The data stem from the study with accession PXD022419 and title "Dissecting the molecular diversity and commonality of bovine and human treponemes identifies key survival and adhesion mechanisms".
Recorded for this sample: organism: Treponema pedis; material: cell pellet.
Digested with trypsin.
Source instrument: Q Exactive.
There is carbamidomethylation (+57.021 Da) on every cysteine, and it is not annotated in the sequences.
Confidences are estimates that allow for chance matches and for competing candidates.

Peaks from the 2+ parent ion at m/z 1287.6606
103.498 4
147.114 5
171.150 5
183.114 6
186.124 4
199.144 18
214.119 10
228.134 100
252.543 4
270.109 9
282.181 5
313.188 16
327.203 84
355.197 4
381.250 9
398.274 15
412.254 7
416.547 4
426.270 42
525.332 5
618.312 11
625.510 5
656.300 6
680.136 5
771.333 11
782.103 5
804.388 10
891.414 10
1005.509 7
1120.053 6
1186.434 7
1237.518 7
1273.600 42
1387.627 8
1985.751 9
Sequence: LNVVVLDGYTLNPGDLSWDNLEK - high, 90%
Theoretical neutral mass: 2573.3013 Da
Precursor mass error: +2.1 ppm
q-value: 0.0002
Protein match: Glycerate dehydrogenase (hprA, S5ZVB5)
Order taken from the database: L1-N2, L6-L11, P13-L16, D19-E22
Explained peaks: y1 (147.114), internal-VV-CO (171.150), internal-NV-CO (186.124), internal-VV (199.144), internal-NV (214.119), b2 (228.134), internal-PGD (270.109), internal-NVV (313.188), b3 (327.203), a4 (398.274), internal-NVVV (412.254), b4 (426.270), b5 (525.332), y5 (618.312), internal-PGDLSW (656.300), y6 (804.388), y7 (891.414), y11 (1273.600), y12 (1387.627)